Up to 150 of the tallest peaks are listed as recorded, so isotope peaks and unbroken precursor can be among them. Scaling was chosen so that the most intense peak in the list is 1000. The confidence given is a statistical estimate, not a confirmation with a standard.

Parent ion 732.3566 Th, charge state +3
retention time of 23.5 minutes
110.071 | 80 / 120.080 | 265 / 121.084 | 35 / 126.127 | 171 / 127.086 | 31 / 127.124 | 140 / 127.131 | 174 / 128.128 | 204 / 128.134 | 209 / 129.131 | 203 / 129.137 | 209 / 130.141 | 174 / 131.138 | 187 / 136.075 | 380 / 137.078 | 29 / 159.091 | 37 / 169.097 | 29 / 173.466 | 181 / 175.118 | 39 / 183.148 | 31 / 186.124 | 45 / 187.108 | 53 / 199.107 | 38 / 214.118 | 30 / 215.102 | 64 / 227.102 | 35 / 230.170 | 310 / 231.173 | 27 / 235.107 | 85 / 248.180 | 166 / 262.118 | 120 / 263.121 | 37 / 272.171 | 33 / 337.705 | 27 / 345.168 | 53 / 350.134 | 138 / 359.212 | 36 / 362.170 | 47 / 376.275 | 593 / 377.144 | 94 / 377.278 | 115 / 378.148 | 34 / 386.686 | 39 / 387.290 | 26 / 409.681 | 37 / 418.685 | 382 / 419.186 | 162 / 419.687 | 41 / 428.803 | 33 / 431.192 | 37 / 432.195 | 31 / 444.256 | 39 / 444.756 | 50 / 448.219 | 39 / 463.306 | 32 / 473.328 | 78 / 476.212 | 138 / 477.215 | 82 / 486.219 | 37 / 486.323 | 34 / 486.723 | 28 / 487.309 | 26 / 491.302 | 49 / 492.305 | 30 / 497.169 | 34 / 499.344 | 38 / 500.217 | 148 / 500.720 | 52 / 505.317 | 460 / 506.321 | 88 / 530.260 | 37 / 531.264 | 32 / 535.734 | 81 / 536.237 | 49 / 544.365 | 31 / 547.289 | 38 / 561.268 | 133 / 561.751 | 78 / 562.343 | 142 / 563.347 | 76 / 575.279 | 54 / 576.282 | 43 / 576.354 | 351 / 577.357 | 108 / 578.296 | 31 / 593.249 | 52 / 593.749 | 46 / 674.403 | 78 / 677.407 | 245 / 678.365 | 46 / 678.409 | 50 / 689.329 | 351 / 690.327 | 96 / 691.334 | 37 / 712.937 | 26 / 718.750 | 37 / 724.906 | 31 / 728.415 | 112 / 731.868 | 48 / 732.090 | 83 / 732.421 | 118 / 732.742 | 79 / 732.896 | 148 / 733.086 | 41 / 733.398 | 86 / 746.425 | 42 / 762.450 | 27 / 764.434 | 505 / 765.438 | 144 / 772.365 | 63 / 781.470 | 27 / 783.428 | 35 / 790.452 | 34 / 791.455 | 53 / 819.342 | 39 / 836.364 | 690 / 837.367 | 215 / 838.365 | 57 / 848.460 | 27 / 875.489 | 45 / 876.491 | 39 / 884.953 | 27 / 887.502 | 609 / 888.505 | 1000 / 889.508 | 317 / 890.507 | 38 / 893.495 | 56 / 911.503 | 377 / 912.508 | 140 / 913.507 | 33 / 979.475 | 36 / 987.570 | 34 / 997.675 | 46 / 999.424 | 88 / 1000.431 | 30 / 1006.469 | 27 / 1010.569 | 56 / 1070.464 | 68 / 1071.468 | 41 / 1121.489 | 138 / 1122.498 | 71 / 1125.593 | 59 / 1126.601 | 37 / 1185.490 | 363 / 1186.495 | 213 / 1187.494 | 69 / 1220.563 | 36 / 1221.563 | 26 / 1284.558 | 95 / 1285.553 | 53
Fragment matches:
376.28 → y1
505.32 → y2
576.35 → y3
677.41 → y4
764.43 → y5
911.50 → y6
1010.57 → y7
1125.59 → y8
359.21 → b1
561.27 → b3
689.33 → b4
836.36 → b5
999.42 → b6
1070.46 → b7
1185.49 → b8
1284.56 → b9
487.31 → y2-H2O
746.43 → y5-H2O
893.50 → y6-H2O
772.37 → b5-CH4SO
819.34 → b5-NH3
1006.47 → b7-CH4SO
1121.49 → b8-CH4SO
1220.56 → b9-CH4SO
187.11 → DV-CO internal
215.10 → DV internal
235.11 → YA internal
350.13 → YAD internal
362.17 → DVF internal
497.17 → M(ox)YAD internal
120.08 → imm. F
136.08 → imm. Y
230.17 → intact tag
126.13 → reporter
127.12 → reporter
127.13 → reporter
128.13 → reporter
128.13 → reporter
129.13 → reporter
129.14 → reporter
130.14 → reporter
131.14 → reporter
121.08 → imm. F 13C
137.08 → imm. Y 13C
231.17 → intact tag 13C
377.28 → y1 13C
506.32 → y2 13C
577.36 → y3 13C
678.41 → y4 13C
690.33 → b4 13C
691.33 → b4 13C2
765.44 → y5 13C
837.37 → b5 13C
838.37 → b5 13C2
912.51 → y6 13C
913.51 → y6 13C2
1000.43 → b6 13C
1071.47 → b7 13C
1122.50 → b8-CH4SO 13C
1126.60 → y8 13C
1186.50 → b8 13C
1187.49 → b8 13C2
1221.56 → b9-CH4SO 13C
1285.55 → b9 13C
First choice: (tmt)-ESDQM(ox)YADVFSTAEK(tmt)
How sure: high
Calculated monoisotopic mass: 2194.0506 Da; Matched intensity: 58%; Bonds covered: 13 of 14; Observed mass: 2194.048 Da; Residues the ladder does not order: S2-D3

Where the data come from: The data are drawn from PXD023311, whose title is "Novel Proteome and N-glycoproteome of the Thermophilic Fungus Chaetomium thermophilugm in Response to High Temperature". The sample derives from Thermochaetoides thermophila. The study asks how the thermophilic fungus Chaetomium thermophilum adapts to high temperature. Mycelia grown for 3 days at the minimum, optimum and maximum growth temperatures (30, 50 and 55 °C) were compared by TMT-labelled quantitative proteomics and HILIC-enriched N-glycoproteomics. Experimental condition: strain: CGMCC 3.17990; material: mycelium; medium: CCM medium; time: 3 days growth; temperature: 30, 50 and 55 °C mixed in one TMT set; fraction: 5. Protease for the digest: trypsin. MS2 spectra: HCD, acquired on Q Exactive Plus.